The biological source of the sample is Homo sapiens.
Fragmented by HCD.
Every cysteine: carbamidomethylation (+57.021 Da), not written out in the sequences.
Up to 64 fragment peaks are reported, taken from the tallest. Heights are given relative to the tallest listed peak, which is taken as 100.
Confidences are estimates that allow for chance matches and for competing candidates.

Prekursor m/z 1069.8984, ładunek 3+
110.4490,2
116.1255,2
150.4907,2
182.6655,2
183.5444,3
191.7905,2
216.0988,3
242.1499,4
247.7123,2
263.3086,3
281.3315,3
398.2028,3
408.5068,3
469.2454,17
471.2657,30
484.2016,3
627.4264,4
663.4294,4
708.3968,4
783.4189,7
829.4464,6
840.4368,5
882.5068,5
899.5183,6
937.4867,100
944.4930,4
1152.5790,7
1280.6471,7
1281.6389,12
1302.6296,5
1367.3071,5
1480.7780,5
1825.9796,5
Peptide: LTSNLASLVSQGMIQLALSGASQPGPSGAPAQR (high)
Elemental formula: C136H231N41O46S; Matched intensity: 74%; Bond coverage: 8 of 32; From protein: Reticulophagy regulator 3 (RETREG3, Q86VR2); Location: 393-425; Precursor neutral mass: 3206.673 Da
Identified fragments: 471.2657 [y4]; 783.4189 [y8]; 840.4368 [y9]; 937.4867 [y10]; 469.2454 [y10^2]; 1152.5790 [y12]; 1280.6471 [y14]; 1480.7780 [y16]; 899.5183 [b9]; 944.4930 [y20-H2O^2]; 398.2028 [b4-H2O]; 882.5068 [b9-NH3]; 216.0988 [internal SQ]; 242.1499 [internal IQ]